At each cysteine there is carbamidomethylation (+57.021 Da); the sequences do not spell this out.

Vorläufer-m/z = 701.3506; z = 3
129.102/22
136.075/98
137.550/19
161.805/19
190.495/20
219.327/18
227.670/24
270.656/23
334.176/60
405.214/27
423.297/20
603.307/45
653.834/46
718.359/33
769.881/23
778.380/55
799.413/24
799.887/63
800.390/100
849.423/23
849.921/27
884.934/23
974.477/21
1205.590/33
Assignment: no reliable match
Measured neutral mass: 2101.030 Da

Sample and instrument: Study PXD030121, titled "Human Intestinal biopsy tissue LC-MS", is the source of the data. The sample originates from Homo sapiens. Experimental condition: material: colon biopsy tissue; clinical group: severe ulcerative colitis; treatment: none (no infliximab history). For digestion, trypsin was used. Note that the data were acquired on Orbitrap Exploris 480 with HCD fragmentation.